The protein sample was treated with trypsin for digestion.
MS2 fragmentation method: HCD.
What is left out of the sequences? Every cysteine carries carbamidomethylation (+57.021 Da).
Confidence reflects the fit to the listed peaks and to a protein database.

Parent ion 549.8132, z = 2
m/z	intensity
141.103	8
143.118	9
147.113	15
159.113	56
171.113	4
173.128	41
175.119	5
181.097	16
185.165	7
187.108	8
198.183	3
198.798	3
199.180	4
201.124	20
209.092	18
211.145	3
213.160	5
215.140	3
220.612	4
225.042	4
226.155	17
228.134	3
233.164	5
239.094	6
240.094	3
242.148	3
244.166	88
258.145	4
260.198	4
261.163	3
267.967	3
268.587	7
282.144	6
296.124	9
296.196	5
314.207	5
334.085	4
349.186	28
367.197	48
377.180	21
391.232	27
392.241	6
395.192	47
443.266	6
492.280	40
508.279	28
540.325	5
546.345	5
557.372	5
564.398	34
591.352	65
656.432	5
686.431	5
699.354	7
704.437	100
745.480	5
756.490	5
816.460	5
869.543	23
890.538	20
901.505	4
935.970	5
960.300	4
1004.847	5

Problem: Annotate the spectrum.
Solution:
* 147.113 = y1+ +K
* 244.166 = y2+ +P
* 391.232 = y3+ +F
* 492.280 = y4+ +T
* 591.352 = y5+ +V
* 704.437 = y6+ +L
* 890.538 = y8+ +SV
* 209.092 = b2+ +(pyro)-QP
* 296.124 = b3+ +S
* 395.192 = b4+ +V
* 508.279 = b5+ +L
* 226.155 = y2-H2O+
* 686.431 = y6-H2O+
* 377.180 = b4-H2O+
* 181.097 = a2+
* 367.197 = a4+
* 159.113 = SV-CO internal
* 173.128 = VT-CO internal
* 185.165 = VL-CO internal
* 187.108 = SV internal
* 201.124 = VT internal
* 213.160 = VL internal
* 296.196 = LVT-H2O internal
* 314.207 = LVT internal

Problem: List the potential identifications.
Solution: (pyro)-QPSVLVTFPK
Probability correct: 99%